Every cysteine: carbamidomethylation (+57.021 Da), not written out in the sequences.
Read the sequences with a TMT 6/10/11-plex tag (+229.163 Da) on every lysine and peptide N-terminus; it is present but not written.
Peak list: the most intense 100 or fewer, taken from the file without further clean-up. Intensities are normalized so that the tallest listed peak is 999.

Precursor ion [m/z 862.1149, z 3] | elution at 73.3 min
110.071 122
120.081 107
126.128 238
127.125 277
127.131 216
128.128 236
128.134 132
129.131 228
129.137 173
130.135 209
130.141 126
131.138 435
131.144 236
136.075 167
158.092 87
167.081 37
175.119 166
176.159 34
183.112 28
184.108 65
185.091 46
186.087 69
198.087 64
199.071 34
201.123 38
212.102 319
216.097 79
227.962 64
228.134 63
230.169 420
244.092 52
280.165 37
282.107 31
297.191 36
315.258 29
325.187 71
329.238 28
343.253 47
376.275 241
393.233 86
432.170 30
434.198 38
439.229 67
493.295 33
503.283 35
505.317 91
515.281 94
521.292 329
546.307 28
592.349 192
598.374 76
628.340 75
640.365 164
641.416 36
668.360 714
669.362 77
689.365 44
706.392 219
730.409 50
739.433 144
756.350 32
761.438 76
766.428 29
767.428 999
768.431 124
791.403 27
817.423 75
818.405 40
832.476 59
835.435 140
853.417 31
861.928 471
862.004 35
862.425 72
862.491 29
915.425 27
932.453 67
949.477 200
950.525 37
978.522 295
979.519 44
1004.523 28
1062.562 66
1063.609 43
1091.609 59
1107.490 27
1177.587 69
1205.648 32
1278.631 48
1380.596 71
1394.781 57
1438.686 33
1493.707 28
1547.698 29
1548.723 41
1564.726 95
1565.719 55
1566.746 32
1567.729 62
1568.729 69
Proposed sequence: YQFVPNINTTDLNENSEK
ID confidence: very strong, 99%
Chemical formula: C108[13C]8H180N26[15N]2O38 | Intensity explained: 75% | Bonds covered: 16 of 17 | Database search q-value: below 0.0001 | Measured neutral mass: 2583.323 Da | Stretches of unproven order: P5-N6
Fragment ions:
m/z 376.28: y1 +K
m/z 505.32: y2 +E
m/z 592.35: y3 +S
m/z 706.39: y4 +N
m/z 835.44: y5 +E
m/z 949.48: y6 +N
m/z 1062.56: y7 +L
m/z 1177.59: y8 +D
m/z 1278.63: y9 +T
m/z 393.23: b1 +Y
m/z 521.29: b2 +Q
m/z 668.36: b3 +F
m/z 767.43: b4 +V
m/z 978.52: b6 +PN
m/z 1091.61: b7 +I
m/z 1205.65: b8 +N
m/z 689.37: y4-NH3
m/z 817.42: y5-H2O
m/z 818.41: y5-NH3
m/z 932.45: y6-NH3
m/z 503.28: b2-H2O
m/z 493.30: a2
m/z 640.37: a3
m/z 739.43: a4
m/z 950.53: a6
m/z 1063.61: a7
m/z 184.11: internal PN-CO
m/z 198.09: internal NT-H2O
m/z 212.10: internal PN
m/z 216.10: internal NT
m/z 228.13: internal NI
m/z 244.09: internal NE
m/z 325.19: internal PNI
m/z 432.17: internal NTTD
m/z 439.23: internal PNIN
m/z 120.08: Imm-F
m/z 136.08: Imm-Y
m/z 230.17: tag ion
m/z 126.13: tag reporter
m/z 127.13: tag reporter
m/z 127.13: tag reporter
m/z 128.13: tag reporter
m/z 128.13: tag reporter
m/z 129.13: tag reporter
m/z 129.14: tag reporter
m/z 130.14: tag reporter
m/z 130.14: tag reporter
m/z 131.14: tag reporter
m/z 131.14: tag reporter
m/z 669.36: b3 isotope
m/z 768.43: b4 isotope
m/z 979.52: b6 isotope

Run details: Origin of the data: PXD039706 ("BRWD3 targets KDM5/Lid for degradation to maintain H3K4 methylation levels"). Sample: Drosophila melanogaster. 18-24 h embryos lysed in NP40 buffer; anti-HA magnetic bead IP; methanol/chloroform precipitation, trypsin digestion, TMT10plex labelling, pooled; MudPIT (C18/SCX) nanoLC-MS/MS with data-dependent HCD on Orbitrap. Digestion protease: trypsin. Spectra from Orbitrap Fusion, fragmentation method HCD.